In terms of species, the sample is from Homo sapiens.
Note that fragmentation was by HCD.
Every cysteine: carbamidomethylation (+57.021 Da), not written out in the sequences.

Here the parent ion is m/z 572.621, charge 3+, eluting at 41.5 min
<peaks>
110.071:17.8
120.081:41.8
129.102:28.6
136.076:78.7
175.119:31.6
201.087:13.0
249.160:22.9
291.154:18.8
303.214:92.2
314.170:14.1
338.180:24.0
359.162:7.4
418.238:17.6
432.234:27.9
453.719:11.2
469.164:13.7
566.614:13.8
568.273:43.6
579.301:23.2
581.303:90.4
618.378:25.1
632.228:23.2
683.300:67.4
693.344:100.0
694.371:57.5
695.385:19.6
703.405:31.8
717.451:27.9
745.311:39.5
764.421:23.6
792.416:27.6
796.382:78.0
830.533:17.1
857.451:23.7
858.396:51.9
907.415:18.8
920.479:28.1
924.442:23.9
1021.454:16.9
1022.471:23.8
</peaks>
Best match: RQFFNVQLDTEYR [confident]
Modified residues: none | Monoisotopic mass: 1714.8427 Da | Intensity explained: 49% | Source protein: StAR-related lipid transfer protein 7, mitochondrial (STARD7, Q9NQZ5) | Residues: 177-189 | Protein's organism: Homo sapiens | Precursor neutral mass: 1714.841 Da
Annotation: 120.08 imm F, 136.08 imm Y, 175.12 y1, 338.18 y2, 432.23 b3, 453.72 y7-H2O²⁺, 566.61 parent-H2O³⁺, 568.27 y4, 579.30 b4, 683.30 y5, 693.34 b5, 764.42 a6, 792.42 b6, 796.38 y6, 907.42 y7-NH3, 920.48 b7, 924.44 y7